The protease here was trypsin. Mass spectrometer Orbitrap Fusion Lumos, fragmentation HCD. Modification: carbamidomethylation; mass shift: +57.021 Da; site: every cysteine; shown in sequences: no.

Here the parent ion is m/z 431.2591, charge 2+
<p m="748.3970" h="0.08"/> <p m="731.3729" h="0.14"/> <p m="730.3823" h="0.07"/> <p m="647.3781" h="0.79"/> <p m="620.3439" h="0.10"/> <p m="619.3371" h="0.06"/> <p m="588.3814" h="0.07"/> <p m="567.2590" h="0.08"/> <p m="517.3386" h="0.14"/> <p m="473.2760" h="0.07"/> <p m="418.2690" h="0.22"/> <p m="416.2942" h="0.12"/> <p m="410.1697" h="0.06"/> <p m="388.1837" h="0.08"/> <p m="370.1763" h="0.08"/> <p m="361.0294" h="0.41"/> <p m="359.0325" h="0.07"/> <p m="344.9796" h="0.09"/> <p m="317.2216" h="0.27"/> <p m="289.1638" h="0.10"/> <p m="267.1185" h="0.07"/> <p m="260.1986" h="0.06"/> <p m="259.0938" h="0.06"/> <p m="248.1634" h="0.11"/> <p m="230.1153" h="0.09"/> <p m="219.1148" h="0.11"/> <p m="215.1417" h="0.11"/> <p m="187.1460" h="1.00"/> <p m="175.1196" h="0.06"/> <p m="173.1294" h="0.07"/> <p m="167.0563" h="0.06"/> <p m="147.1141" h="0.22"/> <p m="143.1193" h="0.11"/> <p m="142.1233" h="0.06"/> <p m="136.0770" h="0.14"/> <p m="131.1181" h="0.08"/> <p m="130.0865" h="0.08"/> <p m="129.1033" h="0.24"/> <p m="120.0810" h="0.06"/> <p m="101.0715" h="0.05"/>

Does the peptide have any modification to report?
No, there is none to report.

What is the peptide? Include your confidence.
#1 TITQTGIK (0.99)

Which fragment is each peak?
a2 187.1460
y6 647.3781
y3 317.2216
y1-18 129.1033
y1 147.1141
y4 418.2690
b2 215.1417
int. TQ 230.1153
y1-17 130.0865
int. TQTG 388.1837
y2 260.1986
imm Q 101.0715

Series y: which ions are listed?
y1, y2, y3, y4 and y6.

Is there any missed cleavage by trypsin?
No missed sites.

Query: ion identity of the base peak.
mz=187.1460; ion=a2; description=the first 2 residues (TI), charge 1+, minus CO